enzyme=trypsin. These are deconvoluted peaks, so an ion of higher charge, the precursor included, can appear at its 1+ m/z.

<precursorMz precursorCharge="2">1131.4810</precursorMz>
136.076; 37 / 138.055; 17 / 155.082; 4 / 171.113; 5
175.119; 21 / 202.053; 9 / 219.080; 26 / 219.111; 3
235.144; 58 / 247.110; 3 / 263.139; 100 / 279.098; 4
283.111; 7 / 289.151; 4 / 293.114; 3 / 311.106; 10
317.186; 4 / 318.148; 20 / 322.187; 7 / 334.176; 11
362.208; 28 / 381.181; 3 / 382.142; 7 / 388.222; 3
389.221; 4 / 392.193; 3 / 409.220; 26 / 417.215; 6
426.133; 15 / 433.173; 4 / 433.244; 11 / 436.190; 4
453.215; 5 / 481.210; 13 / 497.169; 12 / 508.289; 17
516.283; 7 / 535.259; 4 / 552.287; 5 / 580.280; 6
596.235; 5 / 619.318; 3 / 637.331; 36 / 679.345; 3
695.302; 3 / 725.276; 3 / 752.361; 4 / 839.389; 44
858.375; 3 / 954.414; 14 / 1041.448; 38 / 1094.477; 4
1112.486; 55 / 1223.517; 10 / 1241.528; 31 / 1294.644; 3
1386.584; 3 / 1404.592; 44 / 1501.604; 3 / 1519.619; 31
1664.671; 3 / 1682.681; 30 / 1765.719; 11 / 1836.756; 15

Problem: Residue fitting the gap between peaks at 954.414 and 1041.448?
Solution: Gap of 87.034 observed, consistent with residue mass 87.032 for serine (S).

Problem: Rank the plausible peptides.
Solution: VYVAM(+15.99)YDYEASDSDEVSFR
Reliability: almost certain

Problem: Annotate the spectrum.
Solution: imm Y = 136.076, internal VA = 171.113, y1 = 175.119, internal AM(+15.99) = 219.080, a2 = 235.144, b2 = 263.139, internal YD = 279.098, internal M(+15.99)Y-CO = 283.111, internal YE = 293.114, internal M(+15.99)Y = 311.106, internal VAM(+15.99) = 318.148, y2 = 322.187, internal YVA = 334.176, b3 = 362.208, internal AM(+15.99)Y = 382.142, y3-NH3 = 392.193, y3 = 409.220, internal M(+15.99)YD = 426.133, b4 = 433.244, internal YVAM(+15.99) = 481.210, internal AM(+15.99)YD = 497.169, y4 = 508.289, b5-CH4SO = 516.283, a5 = 552.287, b5 = 580.280, y5-H2O = 619.318, y5 = 637.331, b6-CH4SO = 679.345, y6 = 752.361, y7 = 839.389, b7 = 858.375, y8 = 954.414, y9 = 1041.448, y10-H2O = 1094.477, y10 = 1112.486, y11-H2O = 1223.517, y11 = 1241.528, y12-H2O = 1386.584, y12 = 1404.592, y13-H2O = 1501.604, y13 = 1519.619, y14-H2O = 1664.671, y14 = 1682.681, y15-CH4SO = 1765.719, y16-CH4SO = 1836.756

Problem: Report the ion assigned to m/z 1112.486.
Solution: At m/z 1112.486 the ion is y10, which denotes the last 10 residues (ASDSDEVSFR), charge 1+.

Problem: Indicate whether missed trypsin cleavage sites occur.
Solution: None.

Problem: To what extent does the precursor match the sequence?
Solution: Computed m/z 1131.4808, giving +0.2 ppm error.